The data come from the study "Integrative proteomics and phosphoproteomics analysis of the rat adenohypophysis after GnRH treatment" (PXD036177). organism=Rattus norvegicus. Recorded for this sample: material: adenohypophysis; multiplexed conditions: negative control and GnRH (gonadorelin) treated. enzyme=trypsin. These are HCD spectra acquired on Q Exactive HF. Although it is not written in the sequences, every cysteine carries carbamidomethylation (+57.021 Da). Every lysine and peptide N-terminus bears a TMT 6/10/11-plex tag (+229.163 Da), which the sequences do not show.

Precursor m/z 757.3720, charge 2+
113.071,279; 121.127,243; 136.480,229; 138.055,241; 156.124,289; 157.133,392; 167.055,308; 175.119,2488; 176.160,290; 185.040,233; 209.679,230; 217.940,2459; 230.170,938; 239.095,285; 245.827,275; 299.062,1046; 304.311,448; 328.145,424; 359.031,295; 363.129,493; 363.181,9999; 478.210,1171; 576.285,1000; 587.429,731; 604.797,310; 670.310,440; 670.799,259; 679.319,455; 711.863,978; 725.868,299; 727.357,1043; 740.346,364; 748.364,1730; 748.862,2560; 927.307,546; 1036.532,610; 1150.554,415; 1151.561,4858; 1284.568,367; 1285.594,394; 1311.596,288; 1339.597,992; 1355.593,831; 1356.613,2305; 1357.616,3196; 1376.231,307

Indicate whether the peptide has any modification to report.
No, nothing to report.

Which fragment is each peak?
175.119: y1 +R, 363.181: y3 +GM, 478.210: y4 +D, 927.307: y7 +CCE, 587.429: b1 +K, 1036.532: b4 +CCE, 1151.561: b5 +D, 576.285: b5(2+), 604.797: b6(2+) +G, 670.310: b7(2+) +M, 748.364: precursor-H2O(2+), 748.862: precursor-NH3(2+), 230.170: tag ion

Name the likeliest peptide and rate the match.
KCCEDGMR
Estimated probability: 0.90